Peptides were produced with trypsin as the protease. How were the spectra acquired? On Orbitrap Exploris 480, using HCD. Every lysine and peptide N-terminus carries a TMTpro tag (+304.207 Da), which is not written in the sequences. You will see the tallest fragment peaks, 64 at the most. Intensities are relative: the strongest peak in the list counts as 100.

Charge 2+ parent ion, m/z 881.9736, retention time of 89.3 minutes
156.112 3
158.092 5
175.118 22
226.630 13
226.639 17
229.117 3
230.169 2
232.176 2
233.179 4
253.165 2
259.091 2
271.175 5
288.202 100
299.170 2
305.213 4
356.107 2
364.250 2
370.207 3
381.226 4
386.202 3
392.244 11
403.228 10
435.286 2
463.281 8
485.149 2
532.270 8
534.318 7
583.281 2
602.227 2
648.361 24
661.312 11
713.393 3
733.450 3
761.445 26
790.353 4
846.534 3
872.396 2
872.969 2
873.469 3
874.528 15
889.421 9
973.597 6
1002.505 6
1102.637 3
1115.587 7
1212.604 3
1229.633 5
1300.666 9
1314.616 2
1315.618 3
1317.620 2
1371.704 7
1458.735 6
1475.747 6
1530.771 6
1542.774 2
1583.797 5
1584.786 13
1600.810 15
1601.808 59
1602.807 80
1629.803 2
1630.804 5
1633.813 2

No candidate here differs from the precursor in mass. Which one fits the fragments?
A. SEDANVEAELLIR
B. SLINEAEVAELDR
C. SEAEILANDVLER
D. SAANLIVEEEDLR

Option D, SAANLIVEEEDLR. b and y ions with a match: 5 for A, 5 for B, 3 for C and 21 for D.

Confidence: very high, 99%
Peak identities: 175.118 (y1+); 288.202 (y2+); 403.228 (y3+); 532.270 (y4+); 661.312 (y5+); 790.353 (y6+); 889.421 (y7+); 1002.505 (y8+); 1115.587 (y9+); 1229.633 (y10+); 1300.666 (y11+); 1371.704 (y12+); 392.244 (b1+); 463.281 (b2+); 534.318 (b3+); 648.361 (b4+); 761.445 (b5+); 874.528 (b6+); 973.597 (b7+); 1102.637 (b8+); 1475.747 (b11+); 158.092 (y1-NH3+); 271.175 (y2-NH3+); 386.202 (y3-NH3+); 872.396 (y7-NH3+); 1212.604 (y10-NH3+); 364.250 (a1+); 435.286 (a2+); 733.450 (a5+); 846.534 (a6+); 872.969 (prec-H2O++); 873.469 (prec-NH3++); 229.117 (int(VE)); 259.091 (int(EE)); 299.170 (int(ANL)); 370.207 (int(AANL)); 305.213 (intact tag)